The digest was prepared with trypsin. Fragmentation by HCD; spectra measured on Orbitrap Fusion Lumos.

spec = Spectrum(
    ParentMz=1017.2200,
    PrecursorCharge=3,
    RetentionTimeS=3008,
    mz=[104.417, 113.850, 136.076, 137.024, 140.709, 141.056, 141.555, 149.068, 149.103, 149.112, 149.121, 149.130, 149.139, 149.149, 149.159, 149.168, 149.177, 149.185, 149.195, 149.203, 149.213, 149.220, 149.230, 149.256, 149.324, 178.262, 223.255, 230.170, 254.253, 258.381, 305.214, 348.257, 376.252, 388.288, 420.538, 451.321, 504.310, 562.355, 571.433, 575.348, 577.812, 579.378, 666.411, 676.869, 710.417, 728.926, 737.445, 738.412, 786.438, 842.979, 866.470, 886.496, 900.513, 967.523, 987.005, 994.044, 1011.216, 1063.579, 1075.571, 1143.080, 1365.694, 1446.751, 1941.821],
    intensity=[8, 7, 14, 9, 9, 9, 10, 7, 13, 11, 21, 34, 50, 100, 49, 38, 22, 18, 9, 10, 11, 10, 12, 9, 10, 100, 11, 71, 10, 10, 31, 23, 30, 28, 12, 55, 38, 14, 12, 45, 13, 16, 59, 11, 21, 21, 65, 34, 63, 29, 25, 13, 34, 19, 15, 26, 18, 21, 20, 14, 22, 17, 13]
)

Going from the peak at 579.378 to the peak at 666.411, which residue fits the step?
The spacing of 87.033 matches serine (S), whose residue mass is 87.032.

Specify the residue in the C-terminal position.
Lysine (K)

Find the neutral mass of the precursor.
Mass (neutral) 3048.638 Da, computed as (m/z − 1.00728) × 3.

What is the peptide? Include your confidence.
[TMTpro]-AQAYQTGK[TMTpro]DISTNYYASQK[TMTpro], probability 99%

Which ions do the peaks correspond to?
451.321	y1
579.378	y2
666.411	y3
737.445	y4
900.513	y5
1063.579	y6
1365.694	y9
376.252	b1
504.310	b2
575.348	b3
738.412	b4
866.470	b5
967.523	b6
728.926	b8²⁺
786.438	b9²⁺
842.979	b10²⁺
886.496	b11²⁺
994.044	b13²⁺
1075.571	b14²⁺
562.355	y2-NH3
348.257	a1
710.417	a4
1011.216	parent-H2O³⁺
136.076	imm. Y
305.214	intact tag

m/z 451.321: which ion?
Peak at m/z 451.321, assigned y1: the last residue (K), charge 1+.

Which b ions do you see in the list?
b1, b2, b3, b4, b5, b6, b8, b9, b10, b11, b13 and b14.